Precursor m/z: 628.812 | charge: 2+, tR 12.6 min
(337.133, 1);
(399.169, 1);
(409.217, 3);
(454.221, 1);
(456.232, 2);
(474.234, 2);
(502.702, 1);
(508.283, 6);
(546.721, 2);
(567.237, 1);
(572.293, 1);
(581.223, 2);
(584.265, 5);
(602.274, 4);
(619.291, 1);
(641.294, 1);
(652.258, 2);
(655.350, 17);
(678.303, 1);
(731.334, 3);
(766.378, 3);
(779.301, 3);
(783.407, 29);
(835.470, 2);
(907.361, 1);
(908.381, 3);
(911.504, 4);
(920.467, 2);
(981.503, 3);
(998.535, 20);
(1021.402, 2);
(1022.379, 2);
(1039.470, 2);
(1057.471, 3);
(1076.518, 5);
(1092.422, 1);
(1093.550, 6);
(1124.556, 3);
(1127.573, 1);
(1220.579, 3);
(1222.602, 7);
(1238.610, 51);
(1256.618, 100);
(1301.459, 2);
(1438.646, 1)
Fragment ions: 409.217: y3+ +ARY, 508.283: y4+ +V, 655.350: y5+ +F, 783.407: y6+ +Q, 911.504: y7+ +K, 998.535: y8+ +S, 1127.573: y9+ +E, 602.274: b5+, 766.378: y6-NH3+, 981.503: y8-NH3+, 584.265: b5-H2O+, 731.334: b6-H2O+, 1256.618: precursor+
Candidate peptides:
#1 EESKQFVARY [99%]
Mods: none | Theoretical neutral mass: 1255.6197 Da | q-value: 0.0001 | Protein: Protein mono-ADP-ribosyltransferase PARP9 (PARP9, Q8IXQ6) | Precursor neutral mass: 1255.609 Da

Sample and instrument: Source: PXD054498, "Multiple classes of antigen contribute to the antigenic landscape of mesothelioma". Origin (species): Homo sapiens. The sample: material: pleural effusion cells; clinical group: epithelioid malignant pleural mesothelioma; extract: HLA class I peptides (W6/32 immunoprecipitation). Protease digestion: not performed. For these measurements the instrument was Bruker Daltonics timsTOF series.